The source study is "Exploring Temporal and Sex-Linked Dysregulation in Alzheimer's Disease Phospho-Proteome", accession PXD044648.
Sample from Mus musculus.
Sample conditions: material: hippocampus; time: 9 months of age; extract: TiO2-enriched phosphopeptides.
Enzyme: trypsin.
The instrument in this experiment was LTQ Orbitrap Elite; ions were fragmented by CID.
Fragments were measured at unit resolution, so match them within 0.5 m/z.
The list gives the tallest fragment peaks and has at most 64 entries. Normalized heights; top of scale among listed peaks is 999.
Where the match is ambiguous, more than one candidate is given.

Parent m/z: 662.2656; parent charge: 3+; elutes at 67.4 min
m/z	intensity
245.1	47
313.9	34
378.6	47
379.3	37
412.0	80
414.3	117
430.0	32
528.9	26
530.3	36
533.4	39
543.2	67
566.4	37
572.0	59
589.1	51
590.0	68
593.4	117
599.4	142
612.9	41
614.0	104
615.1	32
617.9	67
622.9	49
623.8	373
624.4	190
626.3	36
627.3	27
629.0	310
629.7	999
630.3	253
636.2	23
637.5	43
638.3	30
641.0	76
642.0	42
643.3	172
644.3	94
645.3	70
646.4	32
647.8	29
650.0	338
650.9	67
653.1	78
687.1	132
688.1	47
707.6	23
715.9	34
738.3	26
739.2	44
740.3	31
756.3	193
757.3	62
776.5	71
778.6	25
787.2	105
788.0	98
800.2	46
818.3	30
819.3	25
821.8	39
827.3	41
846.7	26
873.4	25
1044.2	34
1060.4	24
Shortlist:
  QNSEALIANDELDC[Carbamidomethyl]S[Phospho]PE | 99%
Precursor error: -1.0 ppm; Protein match: Solute carrier family 7 member 14 (Slc7a14, Q8BXR1); Residues: 755-771; Taxon: Mus musculus; Measured neutral mass: 1983.775 Da
Assigned peaks: 245.1 y2+, 313.9 y3-H3PO4+, 412.0 y3+, 414.3 b8++, 572.0 y4+, 589.1 y5-H3PO4+, 593.4 b11++, 629.7 precursor-H3PO4+++, 643.3 b6+, 644.3 b6+ M+1, 650.0 b12++, 687.1 y5+, 688.1 y5+ M+1, 738.3 b7-H2O+, 739.2 b7-NH3+, 756.3 b7+, 757.3 b7+ M+1, 787.2 b14++, 800.2 y6+, 821.8 b15-H3PO4++, 827.3 b8+, 1044.2 y8+, 1060.4 y9-H3PO4+